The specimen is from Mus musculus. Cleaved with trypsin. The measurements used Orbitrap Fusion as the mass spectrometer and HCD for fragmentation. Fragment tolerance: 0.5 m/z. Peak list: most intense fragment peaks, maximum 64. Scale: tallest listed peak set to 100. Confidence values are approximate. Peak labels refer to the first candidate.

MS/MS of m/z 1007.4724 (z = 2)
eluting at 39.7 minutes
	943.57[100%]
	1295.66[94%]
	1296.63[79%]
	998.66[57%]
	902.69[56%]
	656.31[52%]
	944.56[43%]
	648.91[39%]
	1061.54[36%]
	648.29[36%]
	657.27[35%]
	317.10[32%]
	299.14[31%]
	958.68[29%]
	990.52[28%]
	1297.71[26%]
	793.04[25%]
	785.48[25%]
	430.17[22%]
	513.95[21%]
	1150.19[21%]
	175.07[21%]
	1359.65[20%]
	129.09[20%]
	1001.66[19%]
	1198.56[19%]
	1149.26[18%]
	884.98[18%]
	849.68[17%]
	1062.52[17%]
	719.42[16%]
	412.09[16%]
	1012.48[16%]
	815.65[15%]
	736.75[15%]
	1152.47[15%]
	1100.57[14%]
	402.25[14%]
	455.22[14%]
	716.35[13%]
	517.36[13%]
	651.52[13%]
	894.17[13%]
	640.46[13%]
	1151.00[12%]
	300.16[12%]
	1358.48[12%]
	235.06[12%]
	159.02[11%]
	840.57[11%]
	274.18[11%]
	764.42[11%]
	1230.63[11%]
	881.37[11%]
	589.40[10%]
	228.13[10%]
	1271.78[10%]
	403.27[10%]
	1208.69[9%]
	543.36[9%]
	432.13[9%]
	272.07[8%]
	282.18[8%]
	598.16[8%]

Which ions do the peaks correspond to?
m/z 175.07: y1+ +R
m/z 274.18: y2+ +V
m/z 656.31: y6+
m/z 785.48: y7+ +E
m/z 1061.54: y9+ +FE
m/z 1198.56: y10+ +H
m/z 1295.66: y11+ +P
m/z 648.29: y11++
m/z 793.04: y14++ +SSD
m/z 884.98: y16++ +AI
m/z 159.02: b2+ +AS
m/z 317.10: b4+ +SA
m/z 430.17: b5+ +I
m/z 517.36: b6+ +S
m/z 1100.57: b11+
m/z 1358.48: b13+ +EE
m/z 228.13: b3-H2O+
m/z 299.14: b4-H2O+
m/z 412.09: b5-H2O+
m/z 402.25: a5+
m/z 998.66: precursor-H2O++
m/z 1062.52: y9+ isotope
m/z 1296.63: y11+ isotope

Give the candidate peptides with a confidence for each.
ASSAISSDPHFEEPGPMVR (near certain)

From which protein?
Protein PRRC2A (Prrc2a, Q7TSC1), residues 1519 to 1537.

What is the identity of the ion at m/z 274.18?
That's y2+ at m/z 274.18, in other words the last 2 residues (VR), charge 1+.